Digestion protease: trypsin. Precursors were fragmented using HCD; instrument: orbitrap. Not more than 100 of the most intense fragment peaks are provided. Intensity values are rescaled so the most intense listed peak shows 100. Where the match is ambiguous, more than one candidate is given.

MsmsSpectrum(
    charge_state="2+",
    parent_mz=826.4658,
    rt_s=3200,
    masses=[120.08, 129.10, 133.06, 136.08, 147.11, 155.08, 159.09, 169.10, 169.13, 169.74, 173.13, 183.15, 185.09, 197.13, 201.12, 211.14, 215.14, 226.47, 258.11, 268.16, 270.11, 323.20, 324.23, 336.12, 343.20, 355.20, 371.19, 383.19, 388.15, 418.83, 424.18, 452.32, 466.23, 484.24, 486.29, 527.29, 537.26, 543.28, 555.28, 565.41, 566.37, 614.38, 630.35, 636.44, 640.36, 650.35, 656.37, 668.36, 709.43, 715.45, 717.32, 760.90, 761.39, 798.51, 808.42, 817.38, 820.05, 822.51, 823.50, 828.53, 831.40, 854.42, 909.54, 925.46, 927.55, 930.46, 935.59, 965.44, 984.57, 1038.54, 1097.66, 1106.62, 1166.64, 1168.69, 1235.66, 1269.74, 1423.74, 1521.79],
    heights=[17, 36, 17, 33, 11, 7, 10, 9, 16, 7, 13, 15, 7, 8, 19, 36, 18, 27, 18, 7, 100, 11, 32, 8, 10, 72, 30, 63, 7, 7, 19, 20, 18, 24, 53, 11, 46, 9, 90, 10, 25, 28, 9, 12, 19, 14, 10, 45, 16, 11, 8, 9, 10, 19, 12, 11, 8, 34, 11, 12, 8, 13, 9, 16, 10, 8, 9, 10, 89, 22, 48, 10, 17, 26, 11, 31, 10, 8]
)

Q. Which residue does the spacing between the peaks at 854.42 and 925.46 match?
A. Between the peaks lies a gap of 71.04, matching alanine (A), for which the residue mass is 71.04.

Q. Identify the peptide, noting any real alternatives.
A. PGDITAIGEALKPLISG [0.99]

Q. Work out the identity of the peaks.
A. 155.08 is b2+ | 173.13 is internal IS-CO | 183.15 is internal PL-CO | 197.13 is internal IT-H2O | 201.12 is internal IS | 211.14 is internal PL | 215.14 is internal IT | 258.11 is internal GEA | 270.11 is b3+ | 324.23 is internal PLI | 343.20 is internal TAIG | 355.20 is a4+ | 371.19 is internal AIGE | 383.19 is b4+ | 452.32 is internal LKPL | 466.23 is b5-H2O+ | 484.24 is b5+ | 486.29 is y5+ | 537.26 is b6-H2O+ | 555.28 is b6+ | 614.38 is y6+ | 640.36 is a7+ | 650.35 is b7-H2O+ | 668.36 is b7+ | 798.51 is y8+ | 854.42 is b9+ | 909.54 is y9-H2O+ | 925.46 is b10+ | 927.55 is y9+ | 984.57 is y10+ | 1038.54 is b11+ | 1097.66 is y11+ | 1166.64 is b12+ | 1168.69 is y12+ | 1269.74 is y13+

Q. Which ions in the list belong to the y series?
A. y5, y6, y8, y9, y10, y11, y12 and y13.

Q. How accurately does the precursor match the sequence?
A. Calculated m/z 826.4669 implies an error of -1.3 ppm.

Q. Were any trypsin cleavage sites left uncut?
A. None present.